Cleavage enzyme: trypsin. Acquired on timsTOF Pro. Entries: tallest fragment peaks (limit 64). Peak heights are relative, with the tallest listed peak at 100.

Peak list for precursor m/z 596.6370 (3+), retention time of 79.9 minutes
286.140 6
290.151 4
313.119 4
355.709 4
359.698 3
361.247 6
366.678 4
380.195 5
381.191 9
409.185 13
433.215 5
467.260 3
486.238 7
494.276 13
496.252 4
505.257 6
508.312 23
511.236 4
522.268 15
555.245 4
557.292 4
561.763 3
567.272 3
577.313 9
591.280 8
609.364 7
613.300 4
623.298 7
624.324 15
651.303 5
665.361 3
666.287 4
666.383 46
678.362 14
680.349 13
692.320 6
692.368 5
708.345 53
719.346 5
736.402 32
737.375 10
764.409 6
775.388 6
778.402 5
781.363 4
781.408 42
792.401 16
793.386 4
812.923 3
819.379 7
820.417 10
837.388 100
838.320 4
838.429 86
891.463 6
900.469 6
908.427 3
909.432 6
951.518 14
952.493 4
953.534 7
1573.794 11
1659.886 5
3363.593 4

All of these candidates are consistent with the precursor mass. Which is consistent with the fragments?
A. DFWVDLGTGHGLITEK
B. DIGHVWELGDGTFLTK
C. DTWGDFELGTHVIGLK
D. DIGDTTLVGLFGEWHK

It is B, DIGHVWELGDGTFLTK.

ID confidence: 99%
Matched peaks: 286.14 is b(3), 361.25 is y(3), 467.26 is y(9)-H2O^2+, 486.24 is int(WELG), 508.31 is y(4), 522.27 is b(5), 561.76 is b(10)^2+, 609.36 is y(5), 666.38 is y(6), 680.35 is a(6), 708.35 is b(6), 781.41 is y(7), 819.38 is b(7)-H2O, 820.42 is y(8)-H2O, 837.39 is b(7), 838.43 is y(8), 951.52 is y(9)